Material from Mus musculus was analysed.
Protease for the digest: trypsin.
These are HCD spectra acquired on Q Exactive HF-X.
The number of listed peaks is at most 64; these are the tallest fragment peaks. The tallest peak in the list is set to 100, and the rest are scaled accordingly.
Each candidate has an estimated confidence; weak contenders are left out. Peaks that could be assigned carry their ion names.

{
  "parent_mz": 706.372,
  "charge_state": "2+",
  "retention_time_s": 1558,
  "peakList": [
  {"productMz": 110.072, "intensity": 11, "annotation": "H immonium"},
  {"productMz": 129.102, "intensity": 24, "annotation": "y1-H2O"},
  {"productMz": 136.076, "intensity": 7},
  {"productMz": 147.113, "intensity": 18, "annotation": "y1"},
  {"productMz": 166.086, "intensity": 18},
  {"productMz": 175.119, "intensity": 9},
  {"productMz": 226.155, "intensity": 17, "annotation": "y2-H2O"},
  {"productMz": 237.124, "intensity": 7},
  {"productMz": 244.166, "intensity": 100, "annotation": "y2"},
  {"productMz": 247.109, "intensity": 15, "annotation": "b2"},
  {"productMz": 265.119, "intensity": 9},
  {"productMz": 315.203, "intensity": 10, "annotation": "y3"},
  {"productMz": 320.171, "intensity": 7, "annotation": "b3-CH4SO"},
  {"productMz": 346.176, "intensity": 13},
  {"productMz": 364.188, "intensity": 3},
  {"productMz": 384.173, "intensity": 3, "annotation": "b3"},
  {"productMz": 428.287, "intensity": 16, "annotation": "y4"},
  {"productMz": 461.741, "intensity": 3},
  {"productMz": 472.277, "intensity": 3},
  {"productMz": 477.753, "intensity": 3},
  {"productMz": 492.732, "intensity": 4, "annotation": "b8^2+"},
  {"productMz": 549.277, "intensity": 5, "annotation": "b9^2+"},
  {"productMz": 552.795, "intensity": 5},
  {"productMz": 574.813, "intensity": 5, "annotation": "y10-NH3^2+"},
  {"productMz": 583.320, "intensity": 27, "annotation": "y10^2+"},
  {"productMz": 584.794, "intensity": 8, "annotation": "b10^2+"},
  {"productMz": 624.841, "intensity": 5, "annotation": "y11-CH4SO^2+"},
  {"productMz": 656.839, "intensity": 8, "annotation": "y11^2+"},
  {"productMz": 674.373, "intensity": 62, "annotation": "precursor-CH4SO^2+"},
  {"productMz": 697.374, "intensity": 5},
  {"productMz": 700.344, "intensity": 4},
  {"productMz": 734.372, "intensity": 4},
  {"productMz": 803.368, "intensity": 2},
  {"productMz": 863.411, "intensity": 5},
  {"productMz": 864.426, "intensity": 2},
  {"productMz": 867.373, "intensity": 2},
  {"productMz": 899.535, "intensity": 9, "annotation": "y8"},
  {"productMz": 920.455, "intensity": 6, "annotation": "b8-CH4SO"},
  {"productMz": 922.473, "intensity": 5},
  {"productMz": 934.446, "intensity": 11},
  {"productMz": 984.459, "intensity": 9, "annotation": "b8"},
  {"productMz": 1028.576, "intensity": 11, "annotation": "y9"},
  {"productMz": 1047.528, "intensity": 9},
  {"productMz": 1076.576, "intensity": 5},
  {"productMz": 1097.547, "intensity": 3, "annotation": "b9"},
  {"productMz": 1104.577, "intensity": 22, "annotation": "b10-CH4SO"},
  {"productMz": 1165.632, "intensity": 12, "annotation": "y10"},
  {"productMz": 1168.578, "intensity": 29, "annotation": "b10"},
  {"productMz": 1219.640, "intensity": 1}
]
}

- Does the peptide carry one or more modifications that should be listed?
  Yes, the peptide is modified: oxidation on M2.

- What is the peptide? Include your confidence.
  VM(ox)HETVRDLAPK
Probability: 99%
Other contenders: none found

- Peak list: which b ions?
  b2, b3, b8, b9 and b10.

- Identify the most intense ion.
  The signal at m/z 244.166 corresponds to y2, namely the last 2 residues (PK), charge 1+.

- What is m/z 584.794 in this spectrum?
  That's b10^2+ at m/z 584.794, in other words the first 10 residues (VMHETVRDLA), charge 2+.